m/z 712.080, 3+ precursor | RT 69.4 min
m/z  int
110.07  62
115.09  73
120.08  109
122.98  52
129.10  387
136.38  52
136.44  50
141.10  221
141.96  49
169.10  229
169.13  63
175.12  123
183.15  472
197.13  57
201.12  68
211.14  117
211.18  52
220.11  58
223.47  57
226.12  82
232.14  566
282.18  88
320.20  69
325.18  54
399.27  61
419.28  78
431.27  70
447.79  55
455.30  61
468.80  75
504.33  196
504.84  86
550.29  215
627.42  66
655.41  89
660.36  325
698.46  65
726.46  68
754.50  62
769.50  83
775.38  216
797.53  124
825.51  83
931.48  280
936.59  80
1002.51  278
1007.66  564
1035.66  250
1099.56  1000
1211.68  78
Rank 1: SRIGKLPIAVPAGVDVTIDGR
Confidence: high, 90%
Other contenders: none in contention
Modifications: none | Molecular formula: C94H164N28O28 | Cleavages seen: 8 of 20 | Measured neutral mass: 2133.218 Da | Order not shown by the fragments: S1-L6, P7-A9, G13-D15, V16-D19
Assigned peaks: y11 = 1099.56 | y2 = 232.14 | a10 = 1007.66 | internal LP-CO = 183.15 | y6 = 660.36 | y9 = 931.48 | y10 = 1002.51 | b10 = 1035.66 | internal PA = 169.10 | internal PA-CO = 141.10 | y11^2 = 550.29 | y1 = 175.12 | internal LP = 211.14 | b6 = 655.41 | internal PIA = 282.18 | internal PAG = 226.12 | b9 = 936.59 | b9^2 = 468.80 | internal VT = 201.12 | a6 = 627.42 | internal VP-CO = 169.13 | internal RIGK = 455.30 | internal VP = 197.13 | internal VPAG = 325.18

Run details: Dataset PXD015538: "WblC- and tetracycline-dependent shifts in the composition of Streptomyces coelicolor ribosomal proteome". Sampled organism(s): Streptomyces coelicolor A3(2). For digestion, trypsin was used. The peptide ions were fragmented by HCD; the mass spectrometer was Q Exactive.